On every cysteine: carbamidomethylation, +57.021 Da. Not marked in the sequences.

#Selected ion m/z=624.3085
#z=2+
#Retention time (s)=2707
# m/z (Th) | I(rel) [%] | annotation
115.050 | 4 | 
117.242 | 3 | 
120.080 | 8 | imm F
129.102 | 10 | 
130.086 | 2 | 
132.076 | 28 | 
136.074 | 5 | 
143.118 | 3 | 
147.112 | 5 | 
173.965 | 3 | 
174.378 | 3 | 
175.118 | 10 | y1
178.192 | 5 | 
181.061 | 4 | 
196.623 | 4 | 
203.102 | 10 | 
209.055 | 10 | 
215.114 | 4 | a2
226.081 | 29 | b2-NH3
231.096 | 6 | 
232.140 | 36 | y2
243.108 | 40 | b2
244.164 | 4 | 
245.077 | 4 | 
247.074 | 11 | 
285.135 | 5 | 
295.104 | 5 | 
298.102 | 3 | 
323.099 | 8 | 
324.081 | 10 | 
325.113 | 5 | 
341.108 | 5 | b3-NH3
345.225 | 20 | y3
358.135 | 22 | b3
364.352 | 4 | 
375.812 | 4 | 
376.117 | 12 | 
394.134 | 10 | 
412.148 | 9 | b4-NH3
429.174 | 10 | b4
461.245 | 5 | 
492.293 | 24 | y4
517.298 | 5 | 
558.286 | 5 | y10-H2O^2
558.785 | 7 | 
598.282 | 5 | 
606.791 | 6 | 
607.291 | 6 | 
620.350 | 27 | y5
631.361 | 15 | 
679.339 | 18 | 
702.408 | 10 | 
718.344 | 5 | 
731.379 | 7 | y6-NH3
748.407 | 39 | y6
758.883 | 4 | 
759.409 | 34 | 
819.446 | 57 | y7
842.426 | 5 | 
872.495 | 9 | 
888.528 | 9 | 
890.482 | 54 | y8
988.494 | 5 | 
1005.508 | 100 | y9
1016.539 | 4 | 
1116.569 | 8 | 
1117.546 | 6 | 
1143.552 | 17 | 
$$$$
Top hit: NQDAAQQFLGR [almost certain, 99%]
Chemical formula: C52H82N18O18; Precursor error: -2.4 ppm; Cleavages seen: 9 of 10; From protein: Spectrin beta chain, non-erythrocytic 2 (SPTBN2, O15020); Location: 1263-1273; Protein's organism: Homo sapiens; Neutral mass: 1246.602 Da

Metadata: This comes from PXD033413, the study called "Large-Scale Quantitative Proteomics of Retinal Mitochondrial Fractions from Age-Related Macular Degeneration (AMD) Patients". The sample under study is from Homo sapiens. Recorded for this sample: material: retinal pigment epithelium, organelle-enriched fraction; clinical group: early AMD (Minnesota Grading System stage 2). Proteins were proteolysed with trypsin. Spectrometer: Orbitrap Fusion Lumos.